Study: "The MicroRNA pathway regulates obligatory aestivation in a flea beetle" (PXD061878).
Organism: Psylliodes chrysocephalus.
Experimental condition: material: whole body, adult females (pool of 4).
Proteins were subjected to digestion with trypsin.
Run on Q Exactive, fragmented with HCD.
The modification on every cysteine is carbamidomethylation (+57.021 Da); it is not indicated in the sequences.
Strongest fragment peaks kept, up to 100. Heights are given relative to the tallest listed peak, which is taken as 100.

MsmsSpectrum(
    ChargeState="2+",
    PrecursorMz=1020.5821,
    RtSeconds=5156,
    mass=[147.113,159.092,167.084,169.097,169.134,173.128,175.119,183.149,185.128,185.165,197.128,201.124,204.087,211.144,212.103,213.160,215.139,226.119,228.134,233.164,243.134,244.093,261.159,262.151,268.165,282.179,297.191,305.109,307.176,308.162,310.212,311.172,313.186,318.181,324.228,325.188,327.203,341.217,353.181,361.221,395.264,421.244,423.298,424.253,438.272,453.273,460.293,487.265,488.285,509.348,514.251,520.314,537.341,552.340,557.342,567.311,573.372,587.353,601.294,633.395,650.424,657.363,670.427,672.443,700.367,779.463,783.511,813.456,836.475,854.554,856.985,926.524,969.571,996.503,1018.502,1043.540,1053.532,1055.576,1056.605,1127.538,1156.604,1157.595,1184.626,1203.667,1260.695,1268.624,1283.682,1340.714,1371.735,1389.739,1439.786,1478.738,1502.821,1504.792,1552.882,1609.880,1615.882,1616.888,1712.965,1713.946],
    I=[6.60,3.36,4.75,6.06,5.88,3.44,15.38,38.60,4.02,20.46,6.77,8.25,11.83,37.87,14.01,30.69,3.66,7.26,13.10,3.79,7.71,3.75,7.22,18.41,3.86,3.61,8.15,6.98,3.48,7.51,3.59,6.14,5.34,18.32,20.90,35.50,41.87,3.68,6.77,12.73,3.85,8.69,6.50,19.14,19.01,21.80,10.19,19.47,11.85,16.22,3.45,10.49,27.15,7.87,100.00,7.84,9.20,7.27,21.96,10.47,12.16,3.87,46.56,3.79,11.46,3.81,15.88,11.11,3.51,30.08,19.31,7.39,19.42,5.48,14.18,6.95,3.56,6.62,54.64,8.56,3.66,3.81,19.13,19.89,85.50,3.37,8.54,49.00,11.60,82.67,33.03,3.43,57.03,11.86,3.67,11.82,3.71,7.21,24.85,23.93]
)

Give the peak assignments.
[(175.119, "y1"), (233.164, "a2"), (261.159, "b2"), (318.181, "b3"), (460.293, "a5"), (487.265, "y4"), (488.285, "b5"), (601.294, "y5"), (700.367, "y6"), (813.456, "y7"), (926.524, "y8"), (1055.576, "y9"), (1184.626, "y10"), (1283.682, "y11"), (1340.714, "y12"), (1439.786, "y13"), (1552.882, "y14"), (1609.880, "y15")]

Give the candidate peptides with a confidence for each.
FLGLGIVGVEELLVNPSQR
Match confidence: 0.99
Likely also present: VLNPIIEGFSDAILPVVSR (2+), giving b2 213.160, y2 262.151, b3 327.203, y3 361.221, b4 424.253, b5 537.341, y5 557.342, b6 650.424, y6 670.427, b7 779.463, y7 783.511, y9 969.571, y10 1056.605, y11 1203.667, y12 1260.695, y13 1389.739, y14 1502.821, y16 1712.965